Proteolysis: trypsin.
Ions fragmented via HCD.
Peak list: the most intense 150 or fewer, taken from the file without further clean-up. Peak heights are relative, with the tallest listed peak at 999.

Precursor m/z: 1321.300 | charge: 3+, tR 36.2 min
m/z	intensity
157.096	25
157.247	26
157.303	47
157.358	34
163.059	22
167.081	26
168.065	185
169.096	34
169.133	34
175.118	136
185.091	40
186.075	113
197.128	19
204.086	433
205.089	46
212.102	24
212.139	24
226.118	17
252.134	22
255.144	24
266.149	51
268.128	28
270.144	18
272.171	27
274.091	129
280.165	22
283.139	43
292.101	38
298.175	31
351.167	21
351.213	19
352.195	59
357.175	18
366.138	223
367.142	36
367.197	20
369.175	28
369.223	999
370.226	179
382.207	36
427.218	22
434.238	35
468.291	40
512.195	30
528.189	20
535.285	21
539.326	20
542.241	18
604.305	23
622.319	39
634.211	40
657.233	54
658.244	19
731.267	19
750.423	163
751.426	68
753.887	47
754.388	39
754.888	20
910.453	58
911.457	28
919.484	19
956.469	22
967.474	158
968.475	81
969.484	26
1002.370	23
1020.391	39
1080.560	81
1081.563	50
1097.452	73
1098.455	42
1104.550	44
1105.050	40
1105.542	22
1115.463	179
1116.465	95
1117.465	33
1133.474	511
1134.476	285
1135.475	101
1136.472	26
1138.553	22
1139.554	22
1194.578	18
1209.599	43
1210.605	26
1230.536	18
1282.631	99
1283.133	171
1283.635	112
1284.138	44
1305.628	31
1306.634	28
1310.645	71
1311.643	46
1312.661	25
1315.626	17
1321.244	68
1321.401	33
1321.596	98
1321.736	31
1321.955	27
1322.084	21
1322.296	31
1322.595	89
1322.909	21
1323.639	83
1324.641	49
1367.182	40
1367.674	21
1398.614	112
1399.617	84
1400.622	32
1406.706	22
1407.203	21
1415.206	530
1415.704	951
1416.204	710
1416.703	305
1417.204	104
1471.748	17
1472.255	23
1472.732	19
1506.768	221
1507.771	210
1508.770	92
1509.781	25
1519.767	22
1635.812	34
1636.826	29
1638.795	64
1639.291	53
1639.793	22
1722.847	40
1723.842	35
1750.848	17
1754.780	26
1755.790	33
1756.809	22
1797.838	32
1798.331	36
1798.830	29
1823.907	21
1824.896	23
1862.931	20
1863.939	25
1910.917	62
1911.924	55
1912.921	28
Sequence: GVDSDC(cam)PSTTLPPAPATSPSISTSEPVTELGC(cam)PNAVPPR
Conf.: 99%
Modified residues: carbamidomethylation on C6 and carbamidomethylation on C32
Molecular formula: C167H269N45O62S2
Calculated monoisotopic mass: 3960.8721 Da
Bond coverage: 23 of 38
Residues the ladder does not order: G1-V2, D3-C6, S8-T10, P13-A14, P15-S18, P19-I21, S22-T23, P26-V27, P33-N34
Fragment ions: 175.118 is y1; 272.171 is y2; 369.223 is y3; 468.291 is y4; 539.326 is y5; 750.423 is y7; 910.453 is y8; 967.474 is y9; 1080.560 is y10; 1209.599 is y11; 1310.645 is y12; 1506.768 is y14; 753.887 is y14++; 1635.812 is y15; 1722.847 is y16; 1910.917 is y18; 1104.550 is y21++; 1282.631 is y25++; 1415.206 is y28++; 1471.748 is y29++; 157.096 is b2; 634.211 is b6; 731.267 is b7; 1020.391 is b10; 1133.474 is b11; 1230.536 is b12; 1398.614 is b14; 1754.780 is b18; 255.144 is y2-NH3; 351.213 is y3-H2O; 352.195 is y3-NH3; 1002.370 is b10-H2O; 1115.463 is b11-H2O; 1315.626 is p-NH3+++; 167.081 is int. PS-H2O; 169.096 is int. PA; 169.133 is int. PV-CO; 185.091 is int. PS; 197.128 is int. PV; 212.102 is int. PN; 252.134 is int. PAT-H2O; 266.149 is int. PPA; 270.144 is int. PAT; 280.165 is int. PSI-H2O; 283.139 is int. PNA; 298.175 is int. PSI; 357.175 is int. PATS; 382.207 is int. PNAV; 427.218 is int. EPVT; 434.238 is int. PPAPA; 535.285 is int. PPAPAT; 370.226 is y3 isotope; 751.426 is y7 isotope; 754.388 is y14++ isotope; 754.888 is y14++ 2nd isotope; 911.457 is y8 isotope; 968.475 is y9 isotope; 969.484 is y9 2nd isotope; 1081.563 is y10 isotope; 1105.050 is y21++ isotope; 1116.465 is b11-H2O isotope; 1117.465 is b11-H2O 2nd isotope; 1134.476 is b11 isotope; 1135.475 is b11 2nd isotope; 1136.472 is b11 3rd isotope; 1210.605 is y11 isotope; 1283.133 is y25++ isotope; 1283.635 is y25++ 2nd isotope; 1284.138 is y25++ 3rd isotope; 1311.643 is y12 isotope; 1399.617 is b14 isotope; 1400.622 is b14 2nd isotope; 1415.704 is y28++ isotope; 1416.204 is y28++ 2nd isotope; 1416.703 is y28++ 3rd isotope; 1472.255 is y29++ isotope; 1507.771 is y14 isotope; 1508.770 is y14 2nd isotope; 1509.781 is y14 3rd isotope; 1636.826 is y15 isotope; 1723.842 is y16 isotope; 1755.790 is b18 isotope; 1911.924 is y18 isotope; 1912.921 is y18 2nd isotope